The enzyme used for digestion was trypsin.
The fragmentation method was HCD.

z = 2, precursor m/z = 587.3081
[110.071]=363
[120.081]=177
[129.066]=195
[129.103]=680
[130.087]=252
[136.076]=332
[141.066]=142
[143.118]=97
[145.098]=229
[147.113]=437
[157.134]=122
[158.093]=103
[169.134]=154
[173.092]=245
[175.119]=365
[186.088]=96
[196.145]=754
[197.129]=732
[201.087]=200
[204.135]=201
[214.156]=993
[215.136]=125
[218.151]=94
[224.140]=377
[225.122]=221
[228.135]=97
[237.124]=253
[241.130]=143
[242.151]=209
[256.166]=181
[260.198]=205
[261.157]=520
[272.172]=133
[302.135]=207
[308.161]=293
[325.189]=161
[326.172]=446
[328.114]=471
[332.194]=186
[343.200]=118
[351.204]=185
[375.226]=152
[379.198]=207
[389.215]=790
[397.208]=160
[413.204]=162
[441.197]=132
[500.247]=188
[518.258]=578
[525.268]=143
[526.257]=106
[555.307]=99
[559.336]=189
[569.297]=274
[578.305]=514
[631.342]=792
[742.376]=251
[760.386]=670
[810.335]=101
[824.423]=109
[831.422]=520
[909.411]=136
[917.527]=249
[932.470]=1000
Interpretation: QLTAELEGAGGK - firm
Modifications: none
Elemental formula: C49H84N14O19
Calculated monoisotopic mass: 1172.6037 Da
Precursor mass error: -1.8 ppm
Intensity explained: 62%
Backbone bonds with an ion: 10 of 11
Precursor neutral mass: 1172.602 Da
Peak identities: [(129.07, "int GA"), (129.10, "y1-18"), (130.09, "y1-17"), (145.10, "int TA-28"), (147.11, "y1"), (173.09, "int TA"), (186.09, "int GAG"), (201.09, "int AE"), (204.14, "y2"), (214.16, "a2"), (224.14, "b2-18"), (225.12, "b2-17"), (242.15, "b2"), (261.16, "y3"), (302.14, "int TAE"), (325.19, "b3-18"), (326.17, "b3-17"), (332.19, "y4"), (343.20, "b3"), (389.22, "y5"), (397.21, "b4-17"), (500.25, "y6-18"), (518.26, "y6"), (525.27, "b5-18"), (526.26, "b5-17"), (578.31, "prec-18^2+"), (631.34, "y7"), (742.38, "y8-18"), (760.39, "y8"), (824.42, "b8-18"), (831.42, "y9"), (932.47, "y10")]